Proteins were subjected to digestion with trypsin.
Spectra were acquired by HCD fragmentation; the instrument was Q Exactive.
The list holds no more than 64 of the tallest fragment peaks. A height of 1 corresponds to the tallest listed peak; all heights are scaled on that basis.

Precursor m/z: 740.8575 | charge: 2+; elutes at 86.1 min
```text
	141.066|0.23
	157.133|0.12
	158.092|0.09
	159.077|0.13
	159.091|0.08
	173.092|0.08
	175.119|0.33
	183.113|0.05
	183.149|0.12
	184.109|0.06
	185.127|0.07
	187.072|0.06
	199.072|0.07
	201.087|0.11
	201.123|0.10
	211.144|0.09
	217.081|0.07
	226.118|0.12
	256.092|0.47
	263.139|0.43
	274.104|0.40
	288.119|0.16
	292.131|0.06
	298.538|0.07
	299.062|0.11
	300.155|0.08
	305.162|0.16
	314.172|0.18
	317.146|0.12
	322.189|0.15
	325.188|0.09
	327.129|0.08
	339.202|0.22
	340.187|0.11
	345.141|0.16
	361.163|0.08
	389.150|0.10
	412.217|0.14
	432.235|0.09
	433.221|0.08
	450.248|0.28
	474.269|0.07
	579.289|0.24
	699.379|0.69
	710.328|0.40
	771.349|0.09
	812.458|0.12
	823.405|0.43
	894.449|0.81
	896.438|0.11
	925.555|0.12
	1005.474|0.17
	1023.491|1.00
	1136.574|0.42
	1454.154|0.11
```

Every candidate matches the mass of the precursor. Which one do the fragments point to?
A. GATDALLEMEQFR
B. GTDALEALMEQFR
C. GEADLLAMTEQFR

Choose B, GTDALEALMEQFR.

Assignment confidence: firm, 99%
Matched peaks: 175.119 is y1, 322.189 is y2, 450.248 is y3, 579.289 is y4, 710.328 is y5, 823.405 is y6, 412.217 is y6^2+, 894.449 is y7, 1023.491 is y8, 1136.574 is y9, 159.077 is b2, 274.104 is b3, 345.141 is b4, 158.092 is y1-NH3, 305.162 is y2-NH3, 432.235 is y3-H2O, 433.221 is y3-NH3, 1005.474 is y8-H2O, 141.066 is b2-H2O, 256.092 is b3-H2O, 327.129 is b4-H2O, 317.146 is a4, 157.133 is int AL-CO, 173.092 is int EA-CO, 185.127 is int AL, 187.072 is int DA, 199.072 is int TD-H2O, 201.087 is int EA, 217.081 is int TD, 288.119 is int TDA, 300.155 is int DAL, 314.172 is int ALE, 389.150 is int MEQ